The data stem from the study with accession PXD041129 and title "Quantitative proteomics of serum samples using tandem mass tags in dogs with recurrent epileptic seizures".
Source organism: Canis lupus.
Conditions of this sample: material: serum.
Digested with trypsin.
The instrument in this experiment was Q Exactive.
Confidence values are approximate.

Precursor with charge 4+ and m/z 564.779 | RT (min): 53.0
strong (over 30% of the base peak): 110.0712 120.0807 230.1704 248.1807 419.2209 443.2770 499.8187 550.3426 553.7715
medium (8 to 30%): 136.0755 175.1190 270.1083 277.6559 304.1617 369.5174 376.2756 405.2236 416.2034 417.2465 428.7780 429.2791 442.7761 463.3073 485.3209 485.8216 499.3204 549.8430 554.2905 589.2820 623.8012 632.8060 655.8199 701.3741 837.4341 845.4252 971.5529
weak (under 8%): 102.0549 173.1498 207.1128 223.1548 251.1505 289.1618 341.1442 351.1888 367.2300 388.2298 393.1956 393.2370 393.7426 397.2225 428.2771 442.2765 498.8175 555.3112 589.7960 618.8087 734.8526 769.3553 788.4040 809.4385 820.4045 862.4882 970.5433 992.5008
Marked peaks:
imm. E	102.05
imm. H	110.07
imm. F	120.08
y1	175.12
whole tag	230.17
PGD internal	270.11
y4++	277.66
y2	304.16
PGDA internal	341.14
y5++	351.19
b8+++	369.52
b9+++	393.20
y3	417.25
b5++	419.22
b8++	553.77
b10-H2O++	623.80
b10++	632.81
y5	701.37
b12++	734.85
b13-H2O++	769.36
y6	788.40
a5	809.44
b5-NH3	820.40
b5	837.43
y7	845.43
y8	992.50
Peptide call: (+229.16)-RPC(+57.02)GHPGDASFGSFHLER [99%]
Cleavages seen: 11 of 17; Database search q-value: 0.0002; Protein match: Complement factor H (CFH, A0A8C0S2A6); Observed mass: 2255.087 Da; Residues the ladder does not order: R1-H5, P6-D8